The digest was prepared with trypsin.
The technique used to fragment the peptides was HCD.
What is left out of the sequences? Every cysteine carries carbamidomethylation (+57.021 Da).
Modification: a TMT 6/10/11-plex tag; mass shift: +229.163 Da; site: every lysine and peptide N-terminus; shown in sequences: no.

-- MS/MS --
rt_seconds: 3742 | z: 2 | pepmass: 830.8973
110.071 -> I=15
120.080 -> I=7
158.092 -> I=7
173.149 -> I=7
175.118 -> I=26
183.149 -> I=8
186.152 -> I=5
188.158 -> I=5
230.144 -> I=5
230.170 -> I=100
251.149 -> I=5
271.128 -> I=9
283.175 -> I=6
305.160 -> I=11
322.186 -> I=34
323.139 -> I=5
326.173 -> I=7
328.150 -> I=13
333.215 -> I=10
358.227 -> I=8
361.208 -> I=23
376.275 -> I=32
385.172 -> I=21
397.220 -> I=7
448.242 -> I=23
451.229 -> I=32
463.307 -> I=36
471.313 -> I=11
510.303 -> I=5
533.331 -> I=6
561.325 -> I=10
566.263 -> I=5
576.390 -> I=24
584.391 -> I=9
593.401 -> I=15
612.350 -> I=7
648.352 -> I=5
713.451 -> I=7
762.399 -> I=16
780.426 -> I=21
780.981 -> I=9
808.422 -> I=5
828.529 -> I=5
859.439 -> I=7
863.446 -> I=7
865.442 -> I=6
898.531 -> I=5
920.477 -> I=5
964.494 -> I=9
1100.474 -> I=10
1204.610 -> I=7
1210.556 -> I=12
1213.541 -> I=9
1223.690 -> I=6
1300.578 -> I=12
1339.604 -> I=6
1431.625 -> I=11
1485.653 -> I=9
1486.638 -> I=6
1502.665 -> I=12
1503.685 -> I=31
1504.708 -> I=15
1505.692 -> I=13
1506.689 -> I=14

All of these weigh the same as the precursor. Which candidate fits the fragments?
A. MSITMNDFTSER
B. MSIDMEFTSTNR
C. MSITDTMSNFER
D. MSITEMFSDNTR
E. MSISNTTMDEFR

Answer: E
Per candidate, the matched b and y ions number 7 for A, 7 for B, 9 for C, 7 for D and 15 for E.

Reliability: very high
Explained peaks: 175.118 y1, 322.186 y2, 451.229 y3, 1100.474 y9, 1213.541 y10, 1300.578 y11, 361.208 b1, 448.242 b2, 561.325 b3, 648.352 b4, 762.399 b5, 863.446 b6, 964.494 b7, 1210.556 b9, 1339.604 b10, 158.092 y1-NH3, 305.160 y2-NH3, 333.215 a1, 533.331 a3, 120.080 immonium F, 230.170 tag ion